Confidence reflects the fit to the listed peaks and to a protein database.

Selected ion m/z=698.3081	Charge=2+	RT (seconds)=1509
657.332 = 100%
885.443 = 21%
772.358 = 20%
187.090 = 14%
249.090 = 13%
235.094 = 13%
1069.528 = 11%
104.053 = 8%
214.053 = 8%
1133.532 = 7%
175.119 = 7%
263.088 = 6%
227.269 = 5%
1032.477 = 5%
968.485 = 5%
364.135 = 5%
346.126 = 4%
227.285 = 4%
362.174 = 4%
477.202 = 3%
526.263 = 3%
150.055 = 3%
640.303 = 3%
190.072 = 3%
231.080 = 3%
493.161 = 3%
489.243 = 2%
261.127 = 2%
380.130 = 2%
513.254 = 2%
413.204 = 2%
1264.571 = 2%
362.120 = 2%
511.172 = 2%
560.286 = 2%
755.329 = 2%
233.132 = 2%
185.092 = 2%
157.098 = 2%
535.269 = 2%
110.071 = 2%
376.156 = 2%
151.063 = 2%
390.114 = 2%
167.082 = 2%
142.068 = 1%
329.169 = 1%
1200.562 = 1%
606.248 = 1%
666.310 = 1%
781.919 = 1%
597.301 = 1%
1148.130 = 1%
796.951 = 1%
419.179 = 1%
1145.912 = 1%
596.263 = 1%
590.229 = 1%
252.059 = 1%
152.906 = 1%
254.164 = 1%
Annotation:
  175.119 y(1) +R
  489.243 y(4) +NAE
  657.332 y(6) +PA
  329.169 y(6)^2
  772.358 y(7) +D
  885.443 y(8) +L
  1032.477 y(9) +M[Oxidation]
  1133.532 y(10) +T
  1264.571 y(11) +M
  263.088 b(2) +MM
  364.135 b(3) +T
  511.172 b(4) +M[Oxidation]
  640.303 y(6)-NH3
  755.329 y(7)-NH3
  968.485 y(9)-CH4SO
  1069.528 y(10)-CH4SO
  1200.562 y(11)-CH4SO
  346.126 b(3)-H2O
  493.161 b(4)-H2O
  606.248 b(5)-H2O
  235.094 a(2)
  666.310 p-CH4SO^2
  231.080 int TM[Oxidation]-H2O
  233.132 int M[Oxidation]L-CO
  249.090 int TM[Oxidation]
  261.127 int M[Oxidation]L
  362.120 int MTM[Oxidation]-H2O
  362.174 int TM[Oxidation]L
  376.156 int M[Oxidation]LD
  380.130 int MTM[Oxidation]
  477.202 int TM[Oxidation]LD
  104.053 Imm-M
Putative peptide: MMTM[Oxidation]LDPANAER, probability 0.99
Elemental formula: C55H94N16O20S3
Matched intensity: 79%
Backbone bonds with an ion: 8 of 11
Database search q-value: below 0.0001
Order not shown by the fragments: P7-A8, N9-E11

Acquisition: Proteolysis was carried out with trypsin. Fragmentation used: HCD.